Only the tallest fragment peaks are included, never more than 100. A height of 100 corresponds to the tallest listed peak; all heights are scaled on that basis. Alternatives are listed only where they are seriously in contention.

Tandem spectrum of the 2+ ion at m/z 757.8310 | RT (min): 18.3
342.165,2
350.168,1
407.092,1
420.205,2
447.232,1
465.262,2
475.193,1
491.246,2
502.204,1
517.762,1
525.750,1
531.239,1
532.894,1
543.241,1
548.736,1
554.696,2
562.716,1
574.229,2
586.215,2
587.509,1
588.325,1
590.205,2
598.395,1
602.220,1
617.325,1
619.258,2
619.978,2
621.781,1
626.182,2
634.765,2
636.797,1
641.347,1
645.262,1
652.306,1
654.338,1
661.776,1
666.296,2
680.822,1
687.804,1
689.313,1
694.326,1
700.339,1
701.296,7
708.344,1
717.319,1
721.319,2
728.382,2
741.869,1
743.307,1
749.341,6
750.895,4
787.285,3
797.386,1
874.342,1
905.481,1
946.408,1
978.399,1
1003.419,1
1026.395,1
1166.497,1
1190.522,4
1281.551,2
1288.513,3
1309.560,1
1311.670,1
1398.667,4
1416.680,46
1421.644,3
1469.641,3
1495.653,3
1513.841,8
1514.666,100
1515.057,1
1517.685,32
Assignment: LLEKEDS(ph)EAADSK (probable)
Chemical formula: C59H100N15O29P | Error: -4.9 ppm | Backbone bonds with an ion: 5 of 12 | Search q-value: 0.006 | Protein: Beta/gamma crystallin domain-containing protein 1 (CRYBG1, Q9Y4K1) | Species: Homo sapiens | Order not fixed by the main ion series: L2-D6, S7-E8, D11-K13
Ion assignments:
420.205  y4
491.246  y5
531.239  y10-H3PO4 2+
652.306  y12-H3PO4 2+
689.313  y7-H3PO4
701.296  y12 2+
728.382  b6
787.285  y7
1166.497  b10
1190.522  y11-H3PO4
1514.666  parent

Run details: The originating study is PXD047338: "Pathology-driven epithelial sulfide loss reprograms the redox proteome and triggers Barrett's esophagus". Source organism: Homo sapiens. Sample details: material: esophageal biopsy. Digestion: trypsin. Instrument used: timsTOF Pro 2.